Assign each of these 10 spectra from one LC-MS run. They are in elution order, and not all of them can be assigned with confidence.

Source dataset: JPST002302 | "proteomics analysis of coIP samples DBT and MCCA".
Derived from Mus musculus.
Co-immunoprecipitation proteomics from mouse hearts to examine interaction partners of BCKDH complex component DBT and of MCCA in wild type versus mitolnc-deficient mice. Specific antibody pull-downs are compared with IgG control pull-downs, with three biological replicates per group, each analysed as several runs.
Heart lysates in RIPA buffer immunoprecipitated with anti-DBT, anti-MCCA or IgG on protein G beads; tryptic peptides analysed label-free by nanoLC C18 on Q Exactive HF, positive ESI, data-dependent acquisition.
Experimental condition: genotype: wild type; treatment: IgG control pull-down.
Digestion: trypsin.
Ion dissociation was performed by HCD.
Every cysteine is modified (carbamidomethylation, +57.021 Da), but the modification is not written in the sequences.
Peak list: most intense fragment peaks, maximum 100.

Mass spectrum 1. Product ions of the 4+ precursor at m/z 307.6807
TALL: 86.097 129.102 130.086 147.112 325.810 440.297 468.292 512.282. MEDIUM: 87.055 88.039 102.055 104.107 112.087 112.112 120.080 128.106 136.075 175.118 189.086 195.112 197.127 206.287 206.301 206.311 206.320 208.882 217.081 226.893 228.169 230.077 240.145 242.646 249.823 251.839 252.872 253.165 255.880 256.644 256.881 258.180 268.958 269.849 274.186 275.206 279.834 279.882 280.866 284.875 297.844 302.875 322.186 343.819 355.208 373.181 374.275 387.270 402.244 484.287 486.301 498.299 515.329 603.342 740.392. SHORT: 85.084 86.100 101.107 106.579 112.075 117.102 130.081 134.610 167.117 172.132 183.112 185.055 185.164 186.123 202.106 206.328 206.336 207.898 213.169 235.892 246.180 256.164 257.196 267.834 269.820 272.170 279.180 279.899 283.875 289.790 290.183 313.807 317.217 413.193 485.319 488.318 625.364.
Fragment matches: {"147.112": "y_1", "275.206": "y_2", "374.275": "y_3", "488.318": "y_4", "603.342": "y_5", "512.282": "b_4", "256.644": "b_4(2+)", "625.364": "b_5", "740.392": "b_6", "129.102": "y_1-18", "130.086": "y_1-17", "257.196": "y_2-18", "258.180": "y_2-17", "128.106": "a_1", "484.287": "a_4", "86.097": "Imm-L/I", "87.055": "Imm-N", "88.039": "Imm-D", "101.107": "Imm-K", "102.055": "Imm-E", "112.087": "Imm-R-17"}
Proposed peptide: (+42.01)-LRAEIDNVKK [70%]

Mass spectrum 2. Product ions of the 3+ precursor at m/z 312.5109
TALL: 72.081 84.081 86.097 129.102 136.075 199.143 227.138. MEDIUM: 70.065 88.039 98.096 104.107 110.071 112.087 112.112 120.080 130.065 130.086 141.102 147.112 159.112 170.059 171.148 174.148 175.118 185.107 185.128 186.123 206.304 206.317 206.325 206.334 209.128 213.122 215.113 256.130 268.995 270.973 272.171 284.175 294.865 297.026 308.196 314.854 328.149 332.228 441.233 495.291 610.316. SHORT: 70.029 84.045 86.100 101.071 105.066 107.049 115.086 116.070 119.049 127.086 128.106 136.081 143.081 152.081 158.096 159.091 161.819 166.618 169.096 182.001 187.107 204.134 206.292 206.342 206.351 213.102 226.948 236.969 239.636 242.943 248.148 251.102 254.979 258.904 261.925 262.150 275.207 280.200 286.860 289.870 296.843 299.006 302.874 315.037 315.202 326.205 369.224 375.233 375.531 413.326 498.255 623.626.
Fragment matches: {"147.112": "y_1", "275.207": "y_2", "332.228": "y_3", "166.618": "y_3(2+)", "495.291": "y_4", "248.148": "y_4(2+)", "610.316": "y_5", "227.138": "b_2", "326.205": "b_3", "441.233": "b_4", "129.102": "y_1-18", "130.086": "y_1-17", "315.202": "y_3-17", "239.636": "y_4-17(2+)", "209.128": "b_2-18", "308.196": "b_3-18", "112.112": "a_1", "199.143": "a_2", "159.112": "int(SV-28)", "169.096": "int(SV-18)", "186.123": "int(GK)", "187.107": "int(SV)", "72.081": "Imm-V", "84.081": "Imm-K-17", "86.097": "Imm-L/I", "88.039": "Imm-D", "136.075": "Imm-Y"}
Proposed peptide: (+26.02)-LSVDYGKK [90%]
Theoretical neutral mass: 934.5124 Da | Precursor mass error: -1.6 ppm | Backbone bonds with an ion: 6 of 7

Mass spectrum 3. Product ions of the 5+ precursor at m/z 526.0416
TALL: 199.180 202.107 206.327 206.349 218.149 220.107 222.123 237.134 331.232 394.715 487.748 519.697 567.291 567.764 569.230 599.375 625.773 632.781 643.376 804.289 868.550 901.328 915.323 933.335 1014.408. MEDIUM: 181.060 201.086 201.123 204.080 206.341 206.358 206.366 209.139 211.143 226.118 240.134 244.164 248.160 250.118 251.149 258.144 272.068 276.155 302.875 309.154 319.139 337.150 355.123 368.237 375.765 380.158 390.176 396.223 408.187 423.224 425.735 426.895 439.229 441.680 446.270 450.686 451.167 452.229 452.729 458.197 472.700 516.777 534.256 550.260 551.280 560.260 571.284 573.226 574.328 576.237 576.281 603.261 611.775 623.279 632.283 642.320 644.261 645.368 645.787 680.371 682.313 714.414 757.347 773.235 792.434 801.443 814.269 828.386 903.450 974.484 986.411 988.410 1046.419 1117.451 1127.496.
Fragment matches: {"218.149": "y_2", "331.232": "y_3", "394.715": "y_7(2+)", "903.450": "y_8", "452.229": "y_8(2+)", "974.484": "y_9", "487.748": "y_9(2+)", "567.764": "y_10(2+)", "632.283": "y_11(2+)", "237.134": "b_2", "569.230": "b_9(2+)", "625.773": "b_10(2+)", "682.313": "b_11(2+)", "201.123": "y_2-17", "623.279": "y_11-18(2+)", "209.139": "a_2", "458.197": "int(ADDR)", "452.729": "y_8(2+) 13C", "632.781": "y_11(2+) 13C"}
Proposed peptide: VHKE(+14.02)CCHGDLLECADDRADLAK [15%]; else VHKECCHGD(+14.02)LLECADDRADLAK [15%]; else VHK(+14.02)ECCHGDLLECADDRADLAK [10%]

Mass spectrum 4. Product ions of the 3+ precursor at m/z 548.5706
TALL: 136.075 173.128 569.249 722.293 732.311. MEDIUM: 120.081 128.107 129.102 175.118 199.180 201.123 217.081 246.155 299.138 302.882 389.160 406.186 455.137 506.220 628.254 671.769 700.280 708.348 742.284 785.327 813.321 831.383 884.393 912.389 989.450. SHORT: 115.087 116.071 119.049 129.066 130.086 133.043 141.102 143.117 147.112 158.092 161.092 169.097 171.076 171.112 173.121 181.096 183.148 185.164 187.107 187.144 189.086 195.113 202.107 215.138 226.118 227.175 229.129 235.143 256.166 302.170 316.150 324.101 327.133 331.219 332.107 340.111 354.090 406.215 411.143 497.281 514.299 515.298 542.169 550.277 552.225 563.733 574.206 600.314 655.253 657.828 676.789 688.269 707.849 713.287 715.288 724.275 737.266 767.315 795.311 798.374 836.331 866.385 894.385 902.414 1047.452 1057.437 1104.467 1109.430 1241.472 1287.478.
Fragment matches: {"175.118": "y_1", "246.155": "y_2", "406.186": "y_3", "569.249": "y_4", "732.311": "y_5", "831.383": "y_6", "902.414": "y_7", "989.450": "y_8", "563.733": "y_9(2+)", "628.254": "y_10(2+)", "671.769": "y_11(2+)", "722.293": "y_12(2+)", "201.123": "b_2", "302.170": "b_3", "655.253": "b_6", "742.284": "b_7", "813.321": "b_8", "912.389": "b_9", "158.092": "y_1-17", "229.129": "y_2-17", "389.160": "y_3-17", "552.225": "y_4-17", "715.288": "y_5-17", "1109.430": "y_9-17", "713.287": "y_12-18(2+)", "724.275": "b_7-18", "795.311": "b_8-18", "894.385": "b_9-18", "1057.437": "b_10-18", "173.128": "a_2", "785.327": "a_8", "884.393": "a_9", "143.117": "int(AV-28)", "161.092": "int(TS-28)", "171.076": "int(TS-18)", "171.112": "int(AV)", "187.144": "int(LT-28)", "189.086": "int(TS)", "215.138": "int(LT)", "217.081": "int(SE)", "299.138": "int(YY-28)", "324.101": "int(YC)", "327.133": "int(YY)", "354.090": "int(SED(+21.98))", "455.137": "int(TSED(+21.98))", "133.043": "Imm-C(cam)", "136.075": "Imm-Y"}
Proposed peptide: SLTSEDSAVYYCAR, carrying a sodium ion in place of a proton (+21.982 Da) at an undetermined site [90%]

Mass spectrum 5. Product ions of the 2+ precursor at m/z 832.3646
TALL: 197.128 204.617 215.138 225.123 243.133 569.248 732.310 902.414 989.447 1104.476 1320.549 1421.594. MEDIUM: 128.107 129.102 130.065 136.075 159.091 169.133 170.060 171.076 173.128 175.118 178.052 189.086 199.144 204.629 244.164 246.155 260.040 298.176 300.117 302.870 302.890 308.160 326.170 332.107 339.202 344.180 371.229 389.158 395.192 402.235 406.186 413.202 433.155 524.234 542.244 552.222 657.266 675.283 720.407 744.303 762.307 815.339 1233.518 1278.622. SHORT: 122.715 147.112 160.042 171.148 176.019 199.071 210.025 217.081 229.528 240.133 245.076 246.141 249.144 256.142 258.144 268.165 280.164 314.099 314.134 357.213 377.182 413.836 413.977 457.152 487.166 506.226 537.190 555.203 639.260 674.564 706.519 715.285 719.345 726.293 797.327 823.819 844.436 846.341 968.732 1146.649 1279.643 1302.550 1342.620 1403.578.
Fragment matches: {"175.118": "y_1", "246.155": "y_2", "406.186": "y_3", "569.248": "y_4", "732.310": "y_5", "902.414": "y_7", "989.447": "y_8", "1104.476": "y_9", "1233.518": "y_10", "1320.549": "y_11", "1421.594": "y_12", "243.133": "b_2", "344.180": "b_3", "675.283": "b_6", "762.307": "b_7", "389.158": "y_3-17", "552.222": "y_4-17", "715.285": "y_5-17", "1403.578": "y_12-18", "225.123": "b_2-18", "326.170": "b_3-18", "413.202": "b_4-18", "542.244": "b_5-18", "657.266": "b_6-18", "744.303": "b_7-18", "815.339": "b_8-18", "215.138": "a_2", "171.076": "int(TS-18)", "189.086": "int(TS)", "199.071": "int(SE-18)", "217.081": "int(SE)", "240.133": "int(SAV-18)", "245.076": "int(ED)", "258.144": "int(SAV)", "314.099": "int(SED-18)", "332.107": "int(SED)", "433.155": "int(TSED)", "487.166": "int(YYC)", "136.075": "Imm-Y"}
Proposed peptide: (+42.01)-SLTSEDSAVYYCAR [80%]

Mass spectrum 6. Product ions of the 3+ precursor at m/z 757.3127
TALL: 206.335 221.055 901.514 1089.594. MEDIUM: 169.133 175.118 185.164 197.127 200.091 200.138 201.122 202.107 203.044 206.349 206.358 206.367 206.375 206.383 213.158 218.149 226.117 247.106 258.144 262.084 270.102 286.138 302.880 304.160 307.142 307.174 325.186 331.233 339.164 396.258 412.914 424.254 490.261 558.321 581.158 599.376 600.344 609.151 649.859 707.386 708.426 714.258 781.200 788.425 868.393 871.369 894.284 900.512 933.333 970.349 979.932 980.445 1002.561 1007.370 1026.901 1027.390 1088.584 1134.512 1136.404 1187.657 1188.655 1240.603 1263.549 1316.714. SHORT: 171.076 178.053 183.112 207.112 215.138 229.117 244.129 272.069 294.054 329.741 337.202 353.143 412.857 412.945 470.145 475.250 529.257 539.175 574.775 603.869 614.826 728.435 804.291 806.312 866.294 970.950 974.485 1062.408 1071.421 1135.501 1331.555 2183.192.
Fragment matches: {"218.149": "y_2", "331.233": "y_3", "337.202": "y_6(2+)", "788.425": "y_7", "974.485": "y_9", "1134.512": "y_10", "1263.549": "y_11", "979.932": "y_17(2+)", "609.151": "b_4", "781.200": "b_6", "894.284": "b_7", "1007.370": "b_8", "1136.404": "b_9", "970.349": "b_16(2+)", "1026.901": "b_17(2+)", "1062.408": "b_18(2+)", "200.138": "y_2-18", "201.122": "y_2-17", "294.054": "b_2-18", "581.158": "a_4"}
Proposed peptide: ECCHGDLLECADDRADLAK with a sodium ion in place of a proton (+21.982 Da) (unlocalised) [90%]

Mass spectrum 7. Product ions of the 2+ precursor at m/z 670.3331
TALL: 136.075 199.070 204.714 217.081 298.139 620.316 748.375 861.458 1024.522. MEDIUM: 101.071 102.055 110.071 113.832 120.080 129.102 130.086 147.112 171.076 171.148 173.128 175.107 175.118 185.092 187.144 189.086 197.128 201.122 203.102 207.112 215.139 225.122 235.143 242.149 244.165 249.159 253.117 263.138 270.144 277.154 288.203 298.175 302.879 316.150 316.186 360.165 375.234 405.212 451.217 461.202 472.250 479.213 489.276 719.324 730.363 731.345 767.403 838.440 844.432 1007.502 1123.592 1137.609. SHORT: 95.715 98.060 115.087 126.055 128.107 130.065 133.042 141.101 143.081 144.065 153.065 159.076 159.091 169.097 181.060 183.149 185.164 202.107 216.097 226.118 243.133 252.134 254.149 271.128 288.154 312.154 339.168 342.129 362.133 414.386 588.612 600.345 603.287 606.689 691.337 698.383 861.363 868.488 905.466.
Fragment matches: {"175.118": "y_1", "288.203": "y_2", "375.234": "y_3", "489.276": "y_4", "620.316": "y_5", "748.375": "y_6", "861.458": "y_7", "1024.522": "y_8", "1123.592": "y_9", "217.081": "b_2", "316.150": "b_3", "479.213": "b_4", "472.250": "y_4-17", "603.287": "y_5-17", "730.363": "y_6-18", "731.345": "y_6-17", "844.432": "y_7-17", "1007.502": "y_8-17", "199.070": "b_2-18", "298.139": "b_3-18", "461.202": "b_4-18", "102.055": "a_1", "189.086": "a_2", "288.154": "a_3", "451.217": "a_4", "173.128": "int(SL-28)", "201.122": "int(SL)", "235.143": "int(VY-28)", "242.149": "int(LQ)", "249.159": "int(YL-28)", "263.138": "int(VY)", "277.154": "int(YL)", "405.212": "int(YLQ)", "101.071": "Imm-Q", "136.075": "Imm-Y"}
Proposed peptide: (+42.01)-SSVYLQMNSLR [80%]

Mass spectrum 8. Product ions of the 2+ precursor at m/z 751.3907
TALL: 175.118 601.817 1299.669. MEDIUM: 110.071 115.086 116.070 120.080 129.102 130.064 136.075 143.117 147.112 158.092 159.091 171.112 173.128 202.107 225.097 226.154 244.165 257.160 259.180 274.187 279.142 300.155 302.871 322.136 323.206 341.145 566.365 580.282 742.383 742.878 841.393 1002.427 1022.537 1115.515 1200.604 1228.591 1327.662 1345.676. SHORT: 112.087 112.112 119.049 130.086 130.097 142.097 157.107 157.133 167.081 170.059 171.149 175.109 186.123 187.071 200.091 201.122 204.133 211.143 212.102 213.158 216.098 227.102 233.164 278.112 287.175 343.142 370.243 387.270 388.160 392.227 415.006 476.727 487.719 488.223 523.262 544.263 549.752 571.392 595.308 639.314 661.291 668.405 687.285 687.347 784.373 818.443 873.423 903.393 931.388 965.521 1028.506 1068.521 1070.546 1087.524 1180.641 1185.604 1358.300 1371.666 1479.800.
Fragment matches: {"175.118": "y_1", "274.187": "y_2", "387.270": "y_3", "571.392": "y_5", "1180.641": "y_10", "171.112": "b_2", "322.136": "b_3", "931.388": "b_8", "1002.427": "b_9", "1115.515": "b_10", "1228.591": "b_11", "1327.662": "b_12", "157.107": "y_1-18", "158.092": "y_1-17", "257.160": "y_2-17", "370.243": "y_3-17", "668.405": "y_6-17", "1371.666": "y_12-17", "143.117": "a_2", "903.393": "a_8", "1200.604": "a_11", "1299.669": "a_12", "742.383": "parent-18(2+)", "742.878": "parent-17(2+)", "213.158": "int(LV)", "112.087": "Imm-R-17", "120.080": "Imm-F", "136.075": "Imm-Y"}
Proposed peptide: LGEYGFQNAILVR plus a sodium ion in place of a proton (+21.982 Da), site not determined [45%]; else LGEYGFQNALIVR with a sodium ion in place of a proton (+21.982 Da) (unlocalised) [45%]

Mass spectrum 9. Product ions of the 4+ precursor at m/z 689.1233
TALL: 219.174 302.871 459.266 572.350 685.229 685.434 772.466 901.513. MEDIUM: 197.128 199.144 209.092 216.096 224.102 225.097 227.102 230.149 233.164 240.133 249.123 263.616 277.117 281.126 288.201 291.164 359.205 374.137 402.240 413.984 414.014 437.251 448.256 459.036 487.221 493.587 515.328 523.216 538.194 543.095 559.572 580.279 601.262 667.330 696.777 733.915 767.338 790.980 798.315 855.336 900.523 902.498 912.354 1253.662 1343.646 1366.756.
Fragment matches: {"288.201": "y_2", "459.266": "y_4", "572.350": "y_5", "685.434": "y_6", "772.466": "y_7", "900.523": "y_8", "1253.662": "y_11", "197.128": "b_2-18", "437.251": "int(LSHV)"}
Proposed peptide: ITKFENAFLSHVISQ(+0.98)HQSLLGNIR [45%]; else ITKFENAFLSHVISQHQ(+0.98)SLLGNIR [20%]; else ITKFEN(+0.98)AFLSHVISQHQSLLGNIR [15%]; else ITKFENAFLSHVISQHQSLLGNIR at M+1 [5%]

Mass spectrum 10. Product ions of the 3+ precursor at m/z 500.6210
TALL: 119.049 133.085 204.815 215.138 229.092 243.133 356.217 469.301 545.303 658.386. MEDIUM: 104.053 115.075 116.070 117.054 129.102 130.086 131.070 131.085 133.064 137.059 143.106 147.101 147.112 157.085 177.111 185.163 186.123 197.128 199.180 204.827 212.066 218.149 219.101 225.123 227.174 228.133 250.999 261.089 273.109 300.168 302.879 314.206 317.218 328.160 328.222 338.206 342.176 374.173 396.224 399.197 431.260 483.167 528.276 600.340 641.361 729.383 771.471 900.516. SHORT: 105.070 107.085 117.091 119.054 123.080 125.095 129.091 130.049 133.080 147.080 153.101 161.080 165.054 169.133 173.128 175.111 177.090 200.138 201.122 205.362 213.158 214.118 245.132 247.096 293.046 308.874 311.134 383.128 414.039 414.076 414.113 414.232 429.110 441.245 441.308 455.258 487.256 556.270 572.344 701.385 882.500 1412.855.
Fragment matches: {"147.112": "y_1", "218.149": "y_2", "317.218": "y_3", "431.260": "y_4", "545.303": "y_5", "658.386": "y_6", "771.471": "y_7", "900.516": "y_8", "243.133": "b_2", "356.217": "b_3", "469.301": "b_4", "600.340": "b_5", "729.383": "b_6", "129.102": "y_1-18", "130.086": "y_1-17", "200.138": "y_2-18", "201.122": "y_2-17", "414.232": "y_4-17", "528.276": "y_5-17", "641.361": "y_6-17", "882.500": "y_8-18", "225.123": "b_2-18", "338.206": "b_3-18", "116.070": "a_1", "215.138": "a_2", "328.222": "a_3", "441.308": "a_4", "572.344": "a_5", "701.385": "a_6", "185.163": "int(VL-28)", "186.123": "int(NV-28)", "199.180": "int(LI-28)", "213.158": "int(VL)", "214.118": "int(NV)", "227.174": "int(LI)", "228.133": "int(IN)", "229.092": "int(NN)", "245.132": "int(IM)", "261.089": "int(ME)", "328.160": "int(NNV)", "342.176": "int(INN)", "374.173": "int(IME)", "399.197": "int(NNVA)", "441.245": "int(INNV)", "455.258": "int(LINN)", "487.256": "int(LIME)", "104.053": "Imm-M"}
Proposed peptide: (+42.01)-TVLIMELINNVAK [90%]
Molecular formula: C67H118N16O20S | Theoretical neutral mass: 1498.8429 Da | Precursor mass error: -1.2 ppm | Backbone bonds with an ion: 11 of 12